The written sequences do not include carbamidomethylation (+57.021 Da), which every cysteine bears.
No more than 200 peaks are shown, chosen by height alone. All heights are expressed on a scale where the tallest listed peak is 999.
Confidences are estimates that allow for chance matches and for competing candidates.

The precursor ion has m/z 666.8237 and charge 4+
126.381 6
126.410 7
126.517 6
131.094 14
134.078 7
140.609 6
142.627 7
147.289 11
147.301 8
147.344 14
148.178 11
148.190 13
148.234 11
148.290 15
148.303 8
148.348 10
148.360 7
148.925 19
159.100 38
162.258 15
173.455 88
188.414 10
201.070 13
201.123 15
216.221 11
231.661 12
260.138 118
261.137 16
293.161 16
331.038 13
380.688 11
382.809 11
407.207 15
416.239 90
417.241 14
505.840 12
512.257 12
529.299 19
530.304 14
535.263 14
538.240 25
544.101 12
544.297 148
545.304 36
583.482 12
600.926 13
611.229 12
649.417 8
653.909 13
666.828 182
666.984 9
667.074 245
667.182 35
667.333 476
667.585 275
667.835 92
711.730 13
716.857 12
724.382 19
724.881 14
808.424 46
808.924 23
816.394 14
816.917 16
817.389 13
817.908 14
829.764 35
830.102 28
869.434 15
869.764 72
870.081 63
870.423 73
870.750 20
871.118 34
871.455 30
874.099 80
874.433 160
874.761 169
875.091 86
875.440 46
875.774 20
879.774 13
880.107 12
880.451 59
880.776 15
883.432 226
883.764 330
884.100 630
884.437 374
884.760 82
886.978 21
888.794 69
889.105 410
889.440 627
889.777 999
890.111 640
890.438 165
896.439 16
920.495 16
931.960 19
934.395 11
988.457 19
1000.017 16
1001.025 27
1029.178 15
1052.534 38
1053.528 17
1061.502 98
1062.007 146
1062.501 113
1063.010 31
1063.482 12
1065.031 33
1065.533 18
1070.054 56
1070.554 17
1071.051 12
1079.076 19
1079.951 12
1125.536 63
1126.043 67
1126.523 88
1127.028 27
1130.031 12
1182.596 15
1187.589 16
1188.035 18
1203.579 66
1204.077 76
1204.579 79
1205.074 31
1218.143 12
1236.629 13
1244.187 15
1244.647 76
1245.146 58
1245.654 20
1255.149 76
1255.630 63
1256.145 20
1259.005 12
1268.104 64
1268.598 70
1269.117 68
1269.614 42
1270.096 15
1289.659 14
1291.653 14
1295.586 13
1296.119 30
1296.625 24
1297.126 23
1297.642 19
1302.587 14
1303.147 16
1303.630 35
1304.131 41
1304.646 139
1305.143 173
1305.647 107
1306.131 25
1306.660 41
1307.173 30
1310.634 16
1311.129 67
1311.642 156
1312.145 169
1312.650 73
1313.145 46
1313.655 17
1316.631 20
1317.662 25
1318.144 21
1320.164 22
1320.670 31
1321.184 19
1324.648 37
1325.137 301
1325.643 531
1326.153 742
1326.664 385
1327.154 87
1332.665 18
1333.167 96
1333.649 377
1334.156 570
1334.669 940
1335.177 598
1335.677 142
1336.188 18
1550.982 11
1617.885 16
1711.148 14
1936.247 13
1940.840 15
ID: QFNMIPPVCEQAEYHLFQREK 90%
Calculated mass: 2663.2625 Da
Bonds covered: 8 of 20
Protein: Voltage-gated potassium channel subunit beta-1 (Kcnab1, P63143)
Identified fragments:
667.074	precursor++++ isotope
666.828	precursor++++
544.297	z4
1062.007	c17++ isotope
260.138	z2
1062.501	c17++ 2nd isotope
1061.502	c17++
416.239	z3
1204.579	c19++ 2nd isotope
1204.077	c19++ isotope
1268.598	c20++ isotope
1126.043	c18++ isotope
1203.579	c19++
1268.104	c20++
1125.536	c18++
545.304	z4+H
1063.010	c17++ 3rd isotope
1320.670	y10
1205.074	c19++ 3rd isotope
538.240	c4
293.161	c2
407.207	c3
417.241	z3 isotope
131.094	z1
716.857	z11++
1130.031	z18++

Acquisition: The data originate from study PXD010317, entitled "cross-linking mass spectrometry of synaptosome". Species: Mus musculus. Sample conditions: run type: fraction series; strain: C57BL/6; material: cerebellum; extract: synaptosome fraction; treatment: DSSO cross-linking; fraction: SCX fraction 19. Digestion enzyme: trypsin. Instrument = LTQ Orbitrap Elite; fragmentation = ETD.